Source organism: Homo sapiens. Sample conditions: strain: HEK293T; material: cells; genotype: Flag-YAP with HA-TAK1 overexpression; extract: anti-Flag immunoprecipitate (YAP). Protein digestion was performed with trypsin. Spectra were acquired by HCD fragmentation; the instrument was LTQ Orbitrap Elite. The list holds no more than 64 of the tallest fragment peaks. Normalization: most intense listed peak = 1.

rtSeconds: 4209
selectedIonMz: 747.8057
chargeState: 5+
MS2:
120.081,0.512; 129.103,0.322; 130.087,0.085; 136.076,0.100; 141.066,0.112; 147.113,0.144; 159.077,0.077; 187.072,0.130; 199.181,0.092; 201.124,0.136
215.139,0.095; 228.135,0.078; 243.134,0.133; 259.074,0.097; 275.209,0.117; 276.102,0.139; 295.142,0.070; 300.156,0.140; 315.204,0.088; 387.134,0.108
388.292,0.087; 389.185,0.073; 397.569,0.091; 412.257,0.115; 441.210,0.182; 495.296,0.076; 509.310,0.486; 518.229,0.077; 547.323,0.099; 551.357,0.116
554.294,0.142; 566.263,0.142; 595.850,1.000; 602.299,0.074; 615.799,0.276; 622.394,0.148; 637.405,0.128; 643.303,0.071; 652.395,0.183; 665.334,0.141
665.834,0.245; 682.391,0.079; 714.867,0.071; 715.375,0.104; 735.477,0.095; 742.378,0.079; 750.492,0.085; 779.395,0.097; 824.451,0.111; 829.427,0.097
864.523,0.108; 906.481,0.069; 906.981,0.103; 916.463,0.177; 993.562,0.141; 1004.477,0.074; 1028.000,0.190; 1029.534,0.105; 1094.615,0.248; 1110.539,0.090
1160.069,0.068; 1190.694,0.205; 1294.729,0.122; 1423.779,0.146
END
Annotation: {"y_1": 147.113, "y_3": 315.204, "y_4": 412.257, "y_5": 509.310, "y_6": 637.405, "y_7": 750.492, "y_10++": 547.323, "y_11": 1190.694, "y_11++": 595.850, "y_11+++": 397.569, "y_12++": 652.395, "y_26++": 1423.779, "b_6": 643.303, "b_7": 742.378, "b_9": 1004.477, "b_20++": 1110.539, "b_21++": 1160.069, "y_1-H2O": 129.103, "y_1-NH3": 130.087, "y_2-NH3": 201.124, "y_9-NH3++": 495.296, "b_19-H2O++": 1028.000, "internal GT-H2O": 141.066, "internal GT": 159.077, "internal TL": 215.139, "internal PSQQ": 441.210, "internal PSQQI": 554.294, "internal PSQQIK": 682.391, "imm(F)": 120.081}
Likeliest peptide: GKDVNEVFDLLSDMHGTLTFVLIPSQQIKPPPAK
Assignment confidence: good
Precursor error: +4.5 ppm | Share of listed intensity explained: 55% | Bonds covered: 15 of 33 | Source protein: Protein PALS1 (PALS1, Q8N3R9) | Residues: 311-344 | Organism: Homo sapiens | Observed mass: 3733.992 Da | Residues whose order the peaks leave open: G1-E6, L10-F20, S25-Q27, P32-A33
Probable second peptide in the scan: ADLEM[+15.9949]QIESLTEELAYLKK (3+, m/z 747.39): b_2 187.072, y_2 275.209, b_3 300.156, y_3 388.292, y_4 551.357, y_5 622.394, y_6 735.477, y_7 864.523, y_8 993.562, y_9 1094.615, y_11 1294.729